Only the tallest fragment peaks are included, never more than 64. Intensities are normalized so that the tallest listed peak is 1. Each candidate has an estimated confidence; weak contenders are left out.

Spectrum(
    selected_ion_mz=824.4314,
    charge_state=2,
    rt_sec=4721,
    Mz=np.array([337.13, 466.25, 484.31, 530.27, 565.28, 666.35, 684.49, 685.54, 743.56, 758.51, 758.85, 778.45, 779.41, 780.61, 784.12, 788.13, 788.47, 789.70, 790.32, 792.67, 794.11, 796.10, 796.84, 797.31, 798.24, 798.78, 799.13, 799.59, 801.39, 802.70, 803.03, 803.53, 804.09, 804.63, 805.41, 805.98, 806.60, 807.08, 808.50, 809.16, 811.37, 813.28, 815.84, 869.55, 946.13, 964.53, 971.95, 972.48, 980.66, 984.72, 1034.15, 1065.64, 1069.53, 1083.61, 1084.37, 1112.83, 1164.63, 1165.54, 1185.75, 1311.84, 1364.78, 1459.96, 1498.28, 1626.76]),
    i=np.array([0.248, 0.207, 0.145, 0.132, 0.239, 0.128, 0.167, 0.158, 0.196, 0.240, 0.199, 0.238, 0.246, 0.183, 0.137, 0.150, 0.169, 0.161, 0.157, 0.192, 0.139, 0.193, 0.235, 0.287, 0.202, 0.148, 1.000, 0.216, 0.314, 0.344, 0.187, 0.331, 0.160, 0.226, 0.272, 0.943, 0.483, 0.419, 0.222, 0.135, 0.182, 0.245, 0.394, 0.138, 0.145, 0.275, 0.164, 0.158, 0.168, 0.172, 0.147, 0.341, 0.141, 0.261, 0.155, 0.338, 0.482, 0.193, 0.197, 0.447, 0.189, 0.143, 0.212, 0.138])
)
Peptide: AIVTVAEGQTIDIFGN
ID confidence: 0.90
Could also be: none
Molecular formula: C73H118N18O25; Calculated mass: 1646.8516 Da; Error: -2.0 ppm; Bond coverage: 6 of 15; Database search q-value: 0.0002; Protein: Large ribosomal subunit protein uL23 (rplW, B7GND8); Protein's organism: Bifidobacterium longum; Neutral mass: 1646.848 Da; Order not fixed by the main ion series: A1-V3, T4-V5, A6-E7, G8-Q9, T10-I11, D12-I13, F14-N16
Interpreted peaks: y3 337.13 | b5-H2O 466.25 | b5 484.31 | y5 565.28 | b7-H2O 666.35 | b7 684.49 | y7 779.41 | precursor-H2O^2 815.84 | b9 869.55 | y9 964.53 | b11-H2O 1065.64 | b11 1083.61 | y11 1164.63 | y11+i 1165.54 | b13 1311.84 | y13 1364.78

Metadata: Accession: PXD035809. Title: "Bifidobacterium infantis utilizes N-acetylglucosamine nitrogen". Species in the dataset: Bifidobacterium longum subsp. infantis and Bifidobacterium longum subsp. infantis ATCC 15697 = JCM 1222 = DSM 20088. Conditions of this sample: strain: ATCC 15697 (UMA 272); material: cells; medium: modified MRS with L-cysteine 0.03% only; time: mid-exponential phase. Digestion of the proteins employed trypsin. The mass spectrometer was Orbitrap Fusion. Fragment masses are of low resolution, good to about 0.5 m/z.